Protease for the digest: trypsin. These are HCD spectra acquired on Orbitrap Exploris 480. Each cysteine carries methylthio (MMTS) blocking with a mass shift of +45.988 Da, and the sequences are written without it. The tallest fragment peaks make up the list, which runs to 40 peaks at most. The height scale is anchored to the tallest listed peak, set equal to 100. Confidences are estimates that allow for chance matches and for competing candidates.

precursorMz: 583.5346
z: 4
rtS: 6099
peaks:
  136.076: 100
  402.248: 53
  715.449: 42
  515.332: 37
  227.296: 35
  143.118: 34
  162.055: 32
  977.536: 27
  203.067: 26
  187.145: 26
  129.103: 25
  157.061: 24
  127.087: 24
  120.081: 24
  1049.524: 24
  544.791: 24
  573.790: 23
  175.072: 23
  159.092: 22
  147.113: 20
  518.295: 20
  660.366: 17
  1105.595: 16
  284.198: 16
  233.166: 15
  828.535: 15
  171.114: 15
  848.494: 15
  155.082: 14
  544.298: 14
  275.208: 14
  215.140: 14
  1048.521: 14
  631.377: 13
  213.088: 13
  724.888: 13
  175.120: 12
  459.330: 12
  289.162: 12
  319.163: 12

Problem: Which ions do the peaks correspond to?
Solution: 147.113 -> y1; 275.208 -> y2; 459.330 -> y4; 848.494 -> y7; 977.536 -> y8; 1105.595 -> y9; 660.366 -> y11^2+; 724.888 -> y12^2+; 203.067 -> b2; 129.103 -> y1-H2O; 544.298 -> y9-H2O^2+; 544.791 -> y9-NH3^2+; 175.072 -> a2; 136.076 -> imm Y

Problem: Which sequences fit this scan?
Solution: SDLEM[+15.9949]QYETLQEELM[+15.9949]ALKK - 99%

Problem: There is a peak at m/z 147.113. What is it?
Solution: What appears at m/z 147.113 is y1, namely the last residue (K), charge 1+.

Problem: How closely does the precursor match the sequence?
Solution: +3.1 ppm, based on a calculated m/z of 583.5328.

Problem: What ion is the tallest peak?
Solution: m/z 136.076, ion imm Y, the immonium ion of tyrosine.